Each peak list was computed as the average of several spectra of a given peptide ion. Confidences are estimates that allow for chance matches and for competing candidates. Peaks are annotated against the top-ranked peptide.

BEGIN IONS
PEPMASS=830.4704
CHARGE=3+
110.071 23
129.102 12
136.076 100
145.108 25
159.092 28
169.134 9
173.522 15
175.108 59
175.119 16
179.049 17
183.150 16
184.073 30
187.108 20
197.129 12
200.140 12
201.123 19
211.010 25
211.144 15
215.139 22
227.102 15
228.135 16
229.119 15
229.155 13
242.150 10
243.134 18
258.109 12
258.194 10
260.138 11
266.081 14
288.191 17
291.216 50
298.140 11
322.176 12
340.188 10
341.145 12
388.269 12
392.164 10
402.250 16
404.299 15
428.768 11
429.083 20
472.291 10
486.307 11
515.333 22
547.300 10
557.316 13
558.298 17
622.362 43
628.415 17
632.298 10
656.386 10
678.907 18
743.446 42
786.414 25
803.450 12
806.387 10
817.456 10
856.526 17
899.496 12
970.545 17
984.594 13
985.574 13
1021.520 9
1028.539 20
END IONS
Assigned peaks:
| m/z | ion |
|---|---|
| 175.119 | y1 |
| 402.250 | y3 |
| 856.526 | y7 |
| 970.545 | y8 |
| 260.138 | b1 |
| 486.307 | b3 |
| 622.362 | b8(2+) |
| 678.907 | b9(2+) |
| 817.456 | b11(2+) |
| 515.333 | int K[iTRAQ4plex]IE |
| 628.415 | int IK[iTRAQ4plex]IE |
| 136.076 | immonium Y |
| 145.108 | intact tag |
What it could be:
1. [iTRAQ4plex]-DIIK[iTRAQ4plex]IENELYNLINNNIR | 90%
Modified residues: an iTRAQ 4-plex tag on the N-terminus and an iTRAQ 4-plex tag on K4 | Chemical formula: C105[13C]6H185N29[15N]2O33 | Calculated mass: 2488.3893 Da | Share of listed intensity explained: 27% | Stretches of unproven order: K4-E8, L12-N15, N16-I17

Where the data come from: Derived from Plasmodium falciparum. Fragmentation mode: HCD.